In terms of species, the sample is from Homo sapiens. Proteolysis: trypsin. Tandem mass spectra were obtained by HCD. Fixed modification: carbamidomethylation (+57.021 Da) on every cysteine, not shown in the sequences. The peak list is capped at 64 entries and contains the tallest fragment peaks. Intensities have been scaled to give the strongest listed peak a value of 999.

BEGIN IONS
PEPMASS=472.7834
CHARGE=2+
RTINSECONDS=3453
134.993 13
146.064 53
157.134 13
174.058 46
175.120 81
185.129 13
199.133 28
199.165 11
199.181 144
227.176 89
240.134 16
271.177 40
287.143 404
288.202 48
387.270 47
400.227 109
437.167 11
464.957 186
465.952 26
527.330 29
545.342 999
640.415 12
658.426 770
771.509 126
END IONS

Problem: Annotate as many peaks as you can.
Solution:
y1 +R: 175.120
y2 +L: 288.202
y3 +V: 387.270
y5 +AS: 545.342
y6 +L: 658.426
y7 +I: 771.509
b1 +[+42.0106]-M: 174.058
b2 +I: 287.143
b3 +L: 400.227
y2-NH3: 271.177
y5-H2O: 527.330
y6-H2O: 640.415
a1: 146.064
int LA-CO: 157.134
int LA: 185.129
int IL-CO: 199.181
int IL: 227.176

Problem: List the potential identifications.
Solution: [+42.0106]-MILASVLR
Probability correct: 99%

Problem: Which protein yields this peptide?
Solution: Branched-chain alpha-ketoacid dehydrogenase kinase (BCKDK, O14874), residues 1 to 8.

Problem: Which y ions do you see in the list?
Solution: y1, y2, y3, y5, y6 and y7.